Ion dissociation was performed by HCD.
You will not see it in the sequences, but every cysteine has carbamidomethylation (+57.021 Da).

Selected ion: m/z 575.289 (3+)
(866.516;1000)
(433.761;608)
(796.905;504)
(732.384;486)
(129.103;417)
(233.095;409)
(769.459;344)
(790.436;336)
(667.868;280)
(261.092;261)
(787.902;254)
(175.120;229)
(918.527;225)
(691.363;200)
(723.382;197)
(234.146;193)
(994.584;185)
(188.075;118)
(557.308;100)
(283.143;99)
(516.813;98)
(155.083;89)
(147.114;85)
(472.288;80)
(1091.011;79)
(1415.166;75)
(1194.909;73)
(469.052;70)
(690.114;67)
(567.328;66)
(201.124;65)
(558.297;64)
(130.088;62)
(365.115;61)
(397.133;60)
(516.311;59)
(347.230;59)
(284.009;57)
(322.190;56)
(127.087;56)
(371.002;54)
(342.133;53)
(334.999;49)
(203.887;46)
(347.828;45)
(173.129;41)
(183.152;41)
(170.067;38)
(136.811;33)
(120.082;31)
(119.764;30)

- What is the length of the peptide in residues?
  Residues: 15.

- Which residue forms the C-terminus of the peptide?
  Lysine (K)

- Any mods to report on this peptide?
  No, there is none to report.

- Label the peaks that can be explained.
  129.10 y1-H2O+
130.09 y1-NH3+
147.11 y1+
173.13 internal IS-CO
201.12 internal IS
233.10 a2+
234.15 y2+
261.09 b2+
347.23 y3+
516.31 y9++
667.87 y12++
691.36 y6+
723.38 y13-H2O++
732.38 y13++
787.90 y14-H2O++
790.44 y7+
796.91 y14++
918.53 y8+

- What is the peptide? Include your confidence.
  MEESSEIKVETNISK
ID confidence: 99%